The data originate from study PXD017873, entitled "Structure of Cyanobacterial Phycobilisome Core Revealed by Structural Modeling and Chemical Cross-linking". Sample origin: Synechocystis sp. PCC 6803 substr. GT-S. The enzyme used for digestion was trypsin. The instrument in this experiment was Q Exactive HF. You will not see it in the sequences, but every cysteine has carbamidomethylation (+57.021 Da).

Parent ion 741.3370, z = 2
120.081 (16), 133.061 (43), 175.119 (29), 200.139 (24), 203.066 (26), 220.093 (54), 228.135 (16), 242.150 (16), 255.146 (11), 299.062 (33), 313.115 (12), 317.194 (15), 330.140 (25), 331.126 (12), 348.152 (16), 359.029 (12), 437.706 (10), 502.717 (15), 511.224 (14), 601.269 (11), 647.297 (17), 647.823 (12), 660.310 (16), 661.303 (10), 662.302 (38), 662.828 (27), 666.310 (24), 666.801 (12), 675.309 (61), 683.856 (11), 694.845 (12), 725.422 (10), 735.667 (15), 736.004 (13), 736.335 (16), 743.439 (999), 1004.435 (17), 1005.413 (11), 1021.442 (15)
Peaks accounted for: 133.061 = y1; 220.093 = y2; 348.152 = y3; 736.335 = y6; 228.135 = b2; 1021.442 = b8; 203.066 = y2-NH3; 330.140 = y3-H2O; 331.126 = y3-NH3; 200.139 = a2; 120.081 = immonium F
Interpretation: QVFNEQQM(ox)IQSN [very high]
Modifications: oxidation on M8 | Molecular formula: C61H96N18O23S | Theoretical neutral mass: 1480.6616 Da | Precursor mass error: -1.5 ppm | Cleavages seen: 6 of 11 | Protein match: Photosystem I-associated linker protein CpcL (cpcL, P74625) | Residues: 52-63 | Organism: Synechocystis sp. | Neutral mass: 1480.659 Da | Peptide ends: one end was not made by the enzyme